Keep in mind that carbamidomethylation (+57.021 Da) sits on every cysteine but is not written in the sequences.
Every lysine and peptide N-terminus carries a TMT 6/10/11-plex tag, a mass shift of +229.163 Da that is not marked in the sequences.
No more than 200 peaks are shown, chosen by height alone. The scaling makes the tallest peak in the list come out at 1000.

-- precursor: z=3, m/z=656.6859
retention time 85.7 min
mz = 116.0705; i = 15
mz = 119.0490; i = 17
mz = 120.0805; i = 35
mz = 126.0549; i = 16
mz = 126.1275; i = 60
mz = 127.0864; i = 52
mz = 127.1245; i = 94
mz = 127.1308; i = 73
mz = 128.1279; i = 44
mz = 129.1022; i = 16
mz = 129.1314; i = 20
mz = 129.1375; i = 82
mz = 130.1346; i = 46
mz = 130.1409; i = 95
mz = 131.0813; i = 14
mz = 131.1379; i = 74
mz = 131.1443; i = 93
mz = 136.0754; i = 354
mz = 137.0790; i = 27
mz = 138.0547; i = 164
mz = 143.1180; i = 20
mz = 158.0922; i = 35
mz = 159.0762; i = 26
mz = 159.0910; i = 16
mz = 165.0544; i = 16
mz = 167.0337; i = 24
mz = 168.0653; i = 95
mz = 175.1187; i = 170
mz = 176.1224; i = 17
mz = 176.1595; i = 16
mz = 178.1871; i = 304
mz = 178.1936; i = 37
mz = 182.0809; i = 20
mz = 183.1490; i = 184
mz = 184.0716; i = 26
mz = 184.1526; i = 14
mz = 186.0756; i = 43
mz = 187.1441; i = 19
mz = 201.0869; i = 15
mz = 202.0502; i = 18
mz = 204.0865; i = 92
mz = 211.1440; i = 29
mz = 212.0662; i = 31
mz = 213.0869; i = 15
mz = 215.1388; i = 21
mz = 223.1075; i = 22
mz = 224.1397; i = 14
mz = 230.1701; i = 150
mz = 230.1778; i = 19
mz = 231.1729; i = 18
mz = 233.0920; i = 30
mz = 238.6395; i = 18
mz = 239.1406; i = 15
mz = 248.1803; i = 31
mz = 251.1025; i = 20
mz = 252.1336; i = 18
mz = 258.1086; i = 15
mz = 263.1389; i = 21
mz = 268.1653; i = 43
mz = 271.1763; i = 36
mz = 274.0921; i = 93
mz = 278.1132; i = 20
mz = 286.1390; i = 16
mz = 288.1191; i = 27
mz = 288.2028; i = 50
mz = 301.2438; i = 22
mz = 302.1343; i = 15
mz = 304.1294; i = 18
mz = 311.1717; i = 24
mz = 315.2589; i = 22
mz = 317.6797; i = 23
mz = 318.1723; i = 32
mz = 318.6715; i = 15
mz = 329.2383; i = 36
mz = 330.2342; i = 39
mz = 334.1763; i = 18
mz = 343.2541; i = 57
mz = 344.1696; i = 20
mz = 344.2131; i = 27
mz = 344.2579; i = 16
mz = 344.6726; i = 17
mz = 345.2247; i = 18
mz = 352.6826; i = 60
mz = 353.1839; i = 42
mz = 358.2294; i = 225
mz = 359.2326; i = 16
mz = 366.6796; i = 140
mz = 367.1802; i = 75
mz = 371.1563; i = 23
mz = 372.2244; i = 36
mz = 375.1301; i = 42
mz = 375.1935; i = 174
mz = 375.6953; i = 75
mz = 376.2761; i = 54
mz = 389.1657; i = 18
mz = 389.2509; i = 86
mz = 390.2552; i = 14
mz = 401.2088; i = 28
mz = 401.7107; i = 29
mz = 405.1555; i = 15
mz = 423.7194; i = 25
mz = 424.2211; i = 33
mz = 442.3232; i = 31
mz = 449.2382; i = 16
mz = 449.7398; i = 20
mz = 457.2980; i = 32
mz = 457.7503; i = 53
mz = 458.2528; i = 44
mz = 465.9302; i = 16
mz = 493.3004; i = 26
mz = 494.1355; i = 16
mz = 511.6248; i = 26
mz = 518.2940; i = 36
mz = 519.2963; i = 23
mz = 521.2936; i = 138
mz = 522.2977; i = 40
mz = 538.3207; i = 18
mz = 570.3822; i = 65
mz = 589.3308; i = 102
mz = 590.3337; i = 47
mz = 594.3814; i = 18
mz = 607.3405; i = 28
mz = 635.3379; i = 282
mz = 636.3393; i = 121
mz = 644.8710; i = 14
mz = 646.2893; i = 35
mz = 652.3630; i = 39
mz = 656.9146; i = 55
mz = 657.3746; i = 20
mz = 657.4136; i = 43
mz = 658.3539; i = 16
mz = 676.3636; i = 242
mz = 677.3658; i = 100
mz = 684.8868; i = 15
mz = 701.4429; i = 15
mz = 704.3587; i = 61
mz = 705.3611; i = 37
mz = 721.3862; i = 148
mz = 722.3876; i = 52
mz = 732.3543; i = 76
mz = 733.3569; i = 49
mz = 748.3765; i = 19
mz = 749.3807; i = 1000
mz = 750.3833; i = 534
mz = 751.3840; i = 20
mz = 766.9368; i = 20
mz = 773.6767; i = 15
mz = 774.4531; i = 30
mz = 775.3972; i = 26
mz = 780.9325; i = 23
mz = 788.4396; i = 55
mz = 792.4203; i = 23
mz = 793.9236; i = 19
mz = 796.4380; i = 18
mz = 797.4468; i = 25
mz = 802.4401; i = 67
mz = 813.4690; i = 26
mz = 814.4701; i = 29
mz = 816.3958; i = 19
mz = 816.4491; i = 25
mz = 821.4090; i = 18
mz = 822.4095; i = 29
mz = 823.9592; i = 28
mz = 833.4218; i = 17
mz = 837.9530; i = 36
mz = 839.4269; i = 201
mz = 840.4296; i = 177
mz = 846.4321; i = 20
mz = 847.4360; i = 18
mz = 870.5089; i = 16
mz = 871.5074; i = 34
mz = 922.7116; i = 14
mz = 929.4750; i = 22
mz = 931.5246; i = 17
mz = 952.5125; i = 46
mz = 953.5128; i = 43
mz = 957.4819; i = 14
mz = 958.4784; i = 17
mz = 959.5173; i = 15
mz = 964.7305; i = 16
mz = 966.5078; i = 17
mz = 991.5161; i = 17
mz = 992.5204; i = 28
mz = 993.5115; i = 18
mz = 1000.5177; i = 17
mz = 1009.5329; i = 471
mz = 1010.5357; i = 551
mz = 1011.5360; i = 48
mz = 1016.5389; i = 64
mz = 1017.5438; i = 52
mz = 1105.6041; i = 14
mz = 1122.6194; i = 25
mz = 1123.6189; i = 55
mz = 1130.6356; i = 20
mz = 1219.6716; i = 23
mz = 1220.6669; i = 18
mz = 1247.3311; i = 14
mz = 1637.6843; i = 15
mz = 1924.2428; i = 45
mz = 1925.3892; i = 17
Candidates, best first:
  QYNNPIGLYSAETLR (99%)
PTMs: only the fixed ones
Error: +2.2 ppm
Matched intensity: 64%
Bond coverage: 14 of 14
Explained peaks: 175.1187 y1 | 288.2028 y2 | 389.2509 y3 | 518.2940 y4 | 589.3308 y5 | 676.3636 y6 | 839.4269 y7 | 952.5125 y8 | 1009.5329 y9 | 1122.6194 y10 | 1219.6716 y11 | 358.2294 b1 | 521.2936 b2 | 635.3379 b3 | 749.3807 b4 | 846.4321 b5 | 959.5173 b6 | 1016.5389 b7 | 158.0922 y1-NH3 | 271.1763 y2-NH3 | 372.2244 y3-NH3 | 658.3539 y6-H2O | 821.4090 y7-H2O | 991.5161 y9-H2O | 732.3543 b4-NH3 | 330.2342 a1 | 493.3004 a2 | 607.3405 a3 | 721.3862 a4 | 931.5246 a6 | 131.0813 int SA-CO | 159.0762 int SA | 183.1490 int PI-CO | 187.1441 int TL-CO | 201.0869 int AE | 211.1440 int PI | 215.1388 int TL | 223.1075 int YS-CO | 233.0920 int YS-H2O | 251.1025 int YS | 268.1653 int PIG | 278.1132 int YN | 288.1191 int SAE | 302.1343 int AET | 334.1763 int GLY | 389.1657 int SAET | 136.0754 immonium Y | 230.1701 whole tag | 126.1275 reporter ion | 127.1245 reporter ion | 127.1308 reporter ion | 128.1279 reporter ion | 129.1314 reporter ion | 129.1375 reporter ion | 130.1346 reporter ion | 130.1409 reporter ion | 131.1379 reporter ion | 131.1443 reporter ion | 137.0790 immonium Y isotope | 176.1224 y1 isotope | 184.1526 int PI-CO isotope | 231.1729 whole tag isotope | 359.2326 b1 isotope | 390.2552 y3 isotope | 519.2963 y4 isotope | 522.2977 b2 isotope | 590.3337 y5 isotope | 636.3393 b3 isotope | 677.3658 y6 isotope | 722.3876 a4 isotope | 733.3569 b4-NH3 isotope | 750.3833 b4 isotope | 751.3840 b4 2nd isotope | 840.4296 y7 isotope | 847.4360 b5 isotope | 953.5128 y8 isotope | 1010.5357 y9 isotope | 1011.5360 y9 2nd isotope | 1017.5438 b7 isotope | 1220.6669 y11 isotope

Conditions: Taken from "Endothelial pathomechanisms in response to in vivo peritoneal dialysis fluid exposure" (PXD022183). The origin of the sample is Homo sapiens. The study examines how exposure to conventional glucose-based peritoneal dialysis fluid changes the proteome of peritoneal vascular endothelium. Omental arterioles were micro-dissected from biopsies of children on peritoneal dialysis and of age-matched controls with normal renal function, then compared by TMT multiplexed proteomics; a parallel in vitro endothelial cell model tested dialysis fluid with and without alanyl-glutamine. The proteins underwent trypsin digestion. Fragmentation: HCD; instrument: Q Exactive.